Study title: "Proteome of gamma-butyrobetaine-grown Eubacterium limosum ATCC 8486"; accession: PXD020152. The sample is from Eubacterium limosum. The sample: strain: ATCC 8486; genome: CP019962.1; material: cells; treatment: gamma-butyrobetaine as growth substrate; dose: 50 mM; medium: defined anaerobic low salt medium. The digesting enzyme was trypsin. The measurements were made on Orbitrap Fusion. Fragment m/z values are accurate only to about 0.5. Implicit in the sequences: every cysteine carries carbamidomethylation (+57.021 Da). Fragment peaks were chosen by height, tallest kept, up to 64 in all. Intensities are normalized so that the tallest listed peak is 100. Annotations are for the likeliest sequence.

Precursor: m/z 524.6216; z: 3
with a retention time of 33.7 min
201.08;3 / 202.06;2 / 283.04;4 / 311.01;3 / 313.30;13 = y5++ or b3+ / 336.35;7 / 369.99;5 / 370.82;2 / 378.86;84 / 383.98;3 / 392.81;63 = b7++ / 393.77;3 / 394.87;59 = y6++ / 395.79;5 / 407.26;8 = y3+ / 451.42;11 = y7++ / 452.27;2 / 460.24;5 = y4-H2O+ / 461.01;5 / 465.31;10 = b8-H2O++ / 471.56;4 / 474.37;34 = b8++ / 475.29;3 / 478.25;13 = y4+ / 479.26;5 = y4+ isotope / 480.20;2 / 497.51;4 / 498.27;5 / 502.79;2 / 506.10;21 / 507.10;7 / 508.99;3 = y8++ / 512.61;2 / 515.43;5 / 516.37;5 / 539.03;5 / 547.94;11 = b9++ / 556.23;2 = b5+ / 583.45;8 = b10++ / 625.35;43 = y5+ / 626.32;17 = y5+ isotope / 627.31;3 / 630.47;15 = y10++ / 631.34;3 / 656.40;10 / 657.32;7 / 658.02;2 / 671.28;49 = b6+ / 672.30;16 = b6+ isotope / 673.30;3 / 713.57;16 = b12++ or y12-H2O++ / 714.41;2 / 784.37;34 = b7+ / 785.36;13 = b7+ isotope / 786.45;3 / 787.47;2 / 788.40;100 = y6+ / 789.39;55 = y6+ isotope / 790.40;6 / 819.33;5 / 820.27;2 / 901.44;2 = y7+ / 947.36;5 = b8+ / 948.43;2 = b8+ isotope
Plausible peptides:
1) KLADQDIYFAFIK, confident, 99%
PTMs: none | Calculated monoisotopic mass: 1570.8395 Da | Cleavages seen: 7 of 12 | Protein match: GH25 family lysozyme (B2M23_15480, A0AAC9QWC0) | Residues: 60-72 | Organism: Eubacterium limosum | Measured neutral mass: 1570.843 Da | Residues whose order the peaks leave open: K1-A3, D4-Q5, F11-K13